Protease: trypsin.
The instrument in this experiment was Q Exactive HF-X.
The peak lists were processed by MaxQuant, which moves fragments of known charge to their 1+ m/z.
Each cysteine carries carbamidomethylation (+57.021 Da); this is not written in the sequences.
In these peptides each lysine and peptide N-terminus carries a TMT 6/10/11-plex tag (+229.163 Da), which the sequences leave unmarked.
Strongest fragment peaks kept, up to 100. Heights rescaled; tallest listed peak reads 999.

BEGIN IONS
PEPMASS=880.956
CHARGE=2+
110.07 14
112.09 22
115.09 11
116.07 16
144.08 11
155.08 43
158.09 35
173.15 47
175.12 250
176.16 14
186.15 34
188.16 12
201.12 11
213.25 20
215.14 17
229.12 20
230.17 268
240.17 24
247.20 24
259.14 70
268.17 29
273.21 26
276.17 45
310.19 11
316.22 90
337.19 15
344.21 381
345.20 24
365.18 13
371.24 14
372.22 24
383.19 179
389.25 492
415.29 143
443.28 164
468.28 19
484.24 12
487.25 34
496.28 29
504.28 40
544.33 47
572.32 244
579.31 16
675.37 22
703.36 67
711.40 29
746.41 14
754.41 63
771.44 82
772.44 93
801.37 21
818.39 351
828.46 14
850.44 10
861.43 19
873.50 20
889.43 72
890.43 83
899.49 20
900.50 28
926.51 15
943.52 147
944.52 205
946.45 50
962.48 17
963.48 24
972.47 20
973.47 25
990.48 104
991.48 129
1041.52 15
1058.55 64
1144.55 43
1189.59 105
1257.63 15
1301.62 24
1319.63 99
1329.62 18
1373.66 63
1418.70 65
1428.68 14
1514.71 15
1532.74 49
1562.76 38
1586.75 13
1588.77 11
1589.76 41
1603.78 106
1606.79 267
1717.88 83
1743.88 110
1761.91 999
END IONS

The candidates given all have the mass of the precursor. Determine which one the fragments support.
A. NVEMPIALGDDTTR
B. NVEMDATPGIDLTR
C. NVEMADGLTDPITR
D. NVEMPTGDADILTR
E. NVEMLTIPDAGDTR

Answer: B (NVEMDATPGIDLTR). The number of matched b and y ions is 8 for A, 17 for B, 11 for C, 10 for D and 8 for E.

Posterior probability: 0.99
Peak identities:
m/z 175.12: y1
m/z 276.17: y2
m/z 389.25: y3
m/z 504.28: y4
m/z 771.44: y7
m/z 943.52: y9
m/z 1058.55: y10
m/z 1189.59: y11
m/z 344.21: b1
m/z 443.28: b2
m/z 572.32: b3
m/z 703.36: b4
m/z 818.39: b5
m/z 889.43: b6
m/z 990.48: b7
m/z 1144.55: b9
m/z 1257.63: b10
m/z 158.09: y1-NH3
m/z 259.14: y2-NH3
m/z 371.24: y3-H2O
m/z 372.22: y3-NH3
m/z 487.25: y4-NH3
m/z 754.41: y7-NH3
m/z 1041.52: y10-NH3
m/z 801.37: b5-NH3
m/z 972.47: b7-H2O
m/z 316.22: a1
m/z 415.29: a2
m/z 544.33: a3
m/z 675.37: a4
m/z 861.43: a6
m/z 962.48: a7
m/z 155.08: int(PG)
m/z 201.12: int(VE-CO)
m/z 215.14: int(LT)
m/z 229.12: int(VE)
m/z 268.17: int(PGI)
m/z 383.19: int(PGID)
m/z 496.28: int(PGIDL)
m/z 112.09: imm R-NH3
m/z 230.17: intact tag
m/z 973.47: b7-H2O isotope
m/z 991.48: b7 isotope